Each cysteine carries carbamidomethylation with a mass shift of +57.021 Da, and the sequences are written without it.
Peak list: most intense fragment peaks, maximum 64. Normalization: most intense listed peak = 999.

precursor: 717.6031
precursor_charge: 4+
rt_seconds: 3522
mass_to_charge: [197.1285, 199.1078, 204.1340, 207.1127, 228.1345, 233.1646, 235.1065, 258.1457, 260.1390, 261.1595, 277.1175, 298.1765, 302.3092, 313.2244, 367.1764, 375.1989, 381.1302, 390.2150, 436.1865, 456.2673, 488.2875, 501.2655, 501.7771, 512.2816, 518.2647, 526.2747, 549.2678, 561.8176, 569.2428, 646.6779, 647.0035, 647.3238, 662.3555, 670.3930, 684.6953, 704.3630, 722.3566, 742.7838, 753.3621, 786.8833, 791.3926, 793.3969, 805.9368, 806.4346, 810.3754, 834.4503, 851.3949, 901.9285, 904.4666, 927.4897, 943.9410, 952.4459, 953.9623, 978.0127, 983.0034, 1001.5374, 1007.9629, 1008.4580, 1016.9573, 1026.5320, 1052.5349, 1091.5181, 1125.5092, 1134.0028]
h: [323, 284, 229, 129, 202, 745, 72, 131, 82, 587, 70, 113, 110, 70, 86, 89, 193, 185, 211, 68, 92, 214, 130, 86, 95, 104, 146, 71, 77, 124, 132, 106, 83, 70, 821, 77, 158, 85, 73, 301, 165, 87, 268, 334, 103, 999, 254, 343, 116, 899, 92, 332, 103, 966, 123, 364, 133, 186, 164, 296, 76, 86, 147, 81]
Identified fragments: a_2 (233.16); b_2 (261.16); y_14(2+) (901.93); y_15(2+) (952.45); y_12(2+) (786.88); y_13(2+) (851.39); y_2 (204.13); int(IGG) (228.13); y_16-NH3(2+) (1008.46); y_3 (390.22); y_16(2+) (1016.96); y_11(2+) (722.36); y_18-NH3(2+) (1125.51); y_16-H2O(2+) (1007.96); int(GLS) (258.15); y_5 (647.32); y_6 (810.38); y_4 (518.26); y_15-NH3(2+) (943.94); b_5 (488.29); y_18(2+) (1134.00); b_7-H2O (670.39)
Leading candidate: LFIGGLSFETTEESLRNYYEQWGK
Probability: 99%
Molecular formula: C132H191N31O41; Precursor error: +0.7 ppm; Matched intensity: 34%; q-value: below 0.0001; Protein match: Heterogeneous nuclear ribonucleoproteins A2/B1 (HNRNPA2B1, P22626); Protein positions: 23-46; Neutral mass: 2866.383 Da; Residues the ladder does not order: L1-F2, I3-G5, S7-F8, S14-Y18, G23-K24
Another precursor seems to contribute: VPTWGPLRGWPLELLCEK, 3+, precursor 717.72. Ions: b_2 (197.13); b_3 (298.18); y_3 (436.19); y_4 (549.27); y_5 (662.36); y_6 (791.39); y_8 (1001.54)

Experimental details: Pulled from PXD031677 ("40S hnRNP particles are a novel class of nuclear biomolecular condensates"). Biological source: Homo sapiens. The study purifies native 40S hnRNP particles from human cells and defines their protein composition by label-free quantitative mass spectrometry. It also analyses the hnRNP C-3xFLAG interactome by immunoprecipitation with and without RNase A treatment. Protease: trypsin.